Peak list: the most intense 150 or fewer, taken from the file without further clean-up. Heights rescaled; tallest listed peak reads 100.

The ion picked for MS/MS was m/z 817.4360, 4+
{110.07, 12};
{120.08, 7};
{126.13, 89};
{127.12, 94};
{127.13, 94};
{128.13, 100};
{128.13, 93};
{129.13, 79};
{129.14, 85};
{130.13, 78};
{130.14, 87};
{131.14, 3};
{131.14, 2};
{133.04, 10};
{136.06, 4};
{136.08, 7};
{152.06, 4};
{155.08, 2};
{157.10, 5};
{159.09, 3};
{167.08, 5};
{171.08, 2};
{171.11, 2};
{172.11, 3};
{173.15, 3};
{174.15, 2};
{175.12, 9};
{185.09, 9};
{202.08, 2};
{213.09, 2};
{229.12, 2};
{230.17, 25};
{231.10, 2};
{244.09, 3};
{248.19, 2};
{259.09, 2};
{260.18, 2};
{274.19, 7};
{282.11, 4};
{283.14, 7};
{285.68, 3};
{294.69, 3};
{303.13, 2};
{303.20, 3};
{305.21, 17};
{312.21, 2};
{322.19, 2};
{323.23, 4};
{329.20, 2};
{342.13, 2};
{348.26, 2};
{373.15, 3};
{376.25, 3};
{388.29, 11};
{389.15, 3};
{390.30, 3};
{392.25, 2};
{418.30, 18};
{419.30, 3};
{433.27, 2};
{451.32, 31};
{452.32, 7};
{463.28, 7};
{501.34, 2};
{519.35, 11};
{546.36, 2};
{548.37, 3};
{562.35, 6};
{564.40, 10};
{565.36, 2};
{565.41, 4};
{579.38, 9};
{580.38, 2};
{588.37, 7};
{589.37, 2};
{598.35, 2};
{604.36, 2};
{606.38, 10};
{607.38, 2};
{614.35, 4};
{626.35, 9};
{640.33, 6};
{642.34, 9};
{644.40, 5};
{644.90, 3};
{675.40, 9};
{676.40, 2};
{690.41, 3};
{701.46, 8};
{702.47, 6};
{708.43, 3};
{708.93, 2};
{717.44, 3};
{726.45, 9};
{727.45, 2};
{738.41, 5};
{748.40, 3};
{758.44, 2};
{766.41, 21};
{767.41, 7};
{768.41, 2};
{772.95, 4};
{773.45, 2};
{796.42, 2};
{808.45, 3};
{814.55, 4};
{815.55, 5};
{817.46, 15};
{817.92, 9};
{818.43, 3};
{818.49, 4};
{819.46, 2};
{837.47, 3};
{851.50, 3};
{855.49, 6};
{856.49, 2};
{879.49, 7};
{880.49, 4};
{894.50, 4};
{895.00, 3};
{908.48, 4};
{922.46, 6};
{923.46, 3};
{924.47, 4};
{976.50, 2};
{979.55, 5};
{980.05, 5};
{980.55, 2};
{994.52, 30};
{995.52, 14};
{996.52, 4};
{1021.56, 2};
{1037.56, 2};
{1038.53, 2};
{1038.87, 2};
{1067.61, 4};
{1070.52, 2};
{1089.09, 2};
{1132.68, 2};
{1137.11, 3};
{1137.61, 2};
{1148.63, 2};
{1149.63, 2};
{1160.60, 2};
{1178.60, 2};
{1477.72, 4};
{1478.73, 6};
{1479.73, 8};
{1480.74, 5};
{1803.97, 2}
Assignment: (tmtpro)-LTSC(cam)IDPSMGLNEEQK(tmtpro)EFQK(tmtpro) - 0.99
Theoretical neutral mass: 3265.7144 Da; Precursor mass error: +0.1 ppm; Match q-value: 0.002; Organism: Homo sapiens; Neutral mass: 3265.715 Da; Cleavage: one end was not made by the enzyme; Order not shown by the fragments: P7-S8, G10-L11
Peak assignments:
ion	m/z
y1	451.32
y2	579.38
y3	726.45
y4	855.49
y5 2+	644.40
y6 2+	708.43
y7 2+	772.95
y8 2+	837.47
y9 2+	894.50
y11 2+	979.55
y14 2+	1137.11
b1	418.30
b2	519.35
b3	606.38
b4	766.41
b5	879.49
b6	994.52
b8	1178.60
y2-NH3	562.35
b2-H2O	501.34
b3-H2O	588.37
b4-H2O	748.40
b6-H2O	976.50
b8-H2O	1160.60
a1	390.30
a4	738.41
a5	851.50
int. PSMG	373.15
int. C(cam)ID	389.15
int. EQK(tmtpro)	690.41
int. EEQK(tmtpro)	819.46
imm(F)	120.08
imm(C(cam))	133.04
whole tag	305.21
tag reporter	126.13
tag reporter	127.12
tag reporter	127.13
tag reporter	128.13
tag reporter	128.13
tag reporter	129.13
tag reporter	129.14
tag reporter	130.13
tag reporter	130.14
tag reporter	131.14
tag reporter	131.14
b1 13C	419.30
y1 13C	452.32
y2 13C	580.38
b3-H2O 13C	589.37
b3 13C	607.38
y5 2+ 13C	644.90
y6 2+ 13C	708.93
y3 13C	727.45
b4 13C	767.41
b4 13C2	768.41
y7 2+ 13C	773.45
y4 13C	856.49
b5 13C	880.49
y9 2+ 13C	895.00
y11 2+ 13C	980.05
y11 2+ 13C2	980.55
b6 13C	995.52
b6 13C2	996.52
y14 2+ 13C	1137.61

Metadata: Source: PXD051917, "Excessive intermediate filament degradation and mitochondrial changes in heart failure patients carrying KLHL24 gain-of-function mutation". Species: Homo sapiens. Enzyme used for proteolysis: trypsin. Mass spectrometer: Orbitrap Exploris 480. Fragmentation method: HCD.